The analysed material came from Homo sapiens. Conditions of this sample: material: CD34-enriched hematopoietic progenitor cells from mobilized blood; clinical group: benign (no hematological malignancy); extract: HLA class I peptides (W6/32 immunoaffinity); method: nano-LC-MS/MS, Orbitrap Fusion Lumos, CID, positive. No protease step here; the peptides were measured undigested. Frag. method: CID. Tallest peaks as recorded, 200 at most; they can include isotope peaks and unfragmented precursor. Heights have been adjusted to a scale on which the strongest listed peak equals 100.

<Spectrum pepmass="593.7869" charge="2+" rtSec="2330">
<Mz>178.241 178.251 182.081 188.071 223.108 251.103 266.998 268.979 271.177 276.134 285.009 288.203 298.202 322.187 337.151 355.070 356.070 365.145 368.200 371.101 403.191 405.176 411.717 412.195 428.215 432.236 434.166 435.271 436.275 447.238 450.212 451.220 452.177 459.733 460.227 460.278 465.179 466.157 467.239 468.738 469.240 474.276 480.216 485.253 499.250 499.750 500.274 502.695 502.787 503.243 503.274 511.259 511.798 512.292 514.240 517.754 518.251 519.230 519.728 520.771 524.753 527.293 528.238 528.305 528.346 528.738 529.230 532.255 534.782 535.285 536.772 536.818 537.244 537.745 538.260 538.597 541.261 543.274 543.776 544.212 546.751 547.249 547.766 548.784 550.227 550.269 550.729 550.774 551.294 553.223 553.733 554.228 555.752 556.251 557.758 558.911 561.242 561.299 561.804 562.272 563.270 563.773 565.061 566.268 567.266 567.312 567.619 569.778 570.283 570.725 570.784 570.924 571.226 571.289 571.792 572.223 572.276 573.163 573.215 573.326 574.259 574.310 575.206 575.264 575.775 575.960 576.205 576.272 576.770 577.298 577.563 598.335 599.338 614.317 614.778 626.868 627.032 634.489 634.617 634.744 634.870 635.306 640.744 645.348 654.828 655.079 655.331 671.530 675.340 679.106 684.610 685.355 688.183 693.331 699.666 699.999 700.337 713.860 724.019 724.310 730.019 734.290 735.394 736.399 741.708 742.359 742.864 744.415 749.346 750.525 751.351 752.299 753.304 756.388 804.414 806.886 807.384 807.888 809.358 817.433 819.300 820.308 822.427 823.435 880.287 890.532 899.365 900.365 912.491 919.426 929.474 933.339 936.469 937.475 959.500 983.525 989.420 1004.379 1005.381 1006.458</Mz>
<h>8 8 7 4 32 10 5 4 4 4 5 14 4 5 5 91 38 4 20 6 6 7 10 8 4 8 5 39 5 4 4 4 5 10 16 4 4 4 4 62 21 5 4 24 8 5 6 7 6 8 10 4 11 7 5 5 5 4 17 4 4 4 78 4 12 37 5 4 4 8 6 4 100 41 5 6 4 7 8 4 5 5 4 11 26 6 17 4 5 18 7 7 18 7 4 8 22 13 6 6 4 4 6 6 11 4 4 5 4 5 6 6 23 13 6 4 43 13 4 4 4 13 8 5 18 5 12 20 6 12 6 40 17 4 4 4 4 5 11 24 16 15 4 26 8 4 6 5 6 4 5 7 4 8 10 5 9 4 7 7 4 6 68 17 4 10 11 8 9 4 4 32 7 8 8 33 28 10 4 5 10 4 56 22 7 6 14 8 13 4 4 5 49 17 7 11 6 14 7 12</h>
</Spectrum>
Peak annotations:
y2: 288.203
y3: 435.271
y4: 598.335
y5: 735.394
y5++: 368.200
y6: 822.427
y6++: 411.717
y7: 936.469
y7++: 468.738
y8++: 550.269
b2: 251.103
b3: 365.145
b4: 452.177
b6: 752.299
b7: 899.365
b8++: 528.238
y2-NH3: 271.177
y6-H2O: 804.414
y7-H2O++: 459.733
y7-NH3++: 460.227
y8-H2O++: 541.261
b4-H2O: 434.166
b5-H2O: 571.226
b6-H2O: 734.290
b8-H2O++: 519.230
b8-NH3++: 519.728
a2: 223.108
a3: 337.151
a6: 724.310
int YFR: 467.239
y3 isotope: 436.275
y7++ isotope: 469.240
b8++ isotope: 528.738
y8++ isotope: 550.774
y4 isotope: 599.338
y5 isotope: 736.399
b6 isotope: 753.304
y6 isotope: 823.435
b7 isotope: 900.365
y7 isotope: 937.475
Proposed sequence: SYNSHYFRI [very high]
Modified residues: none
Monoisotopic mass: 1185.5567 Da
Share of listed intensity explained: 35%
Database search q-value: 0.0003
Taxon: Homo sapiens
Precursor neutral mass: 1185.559 Da
Order not shown by the fragments: none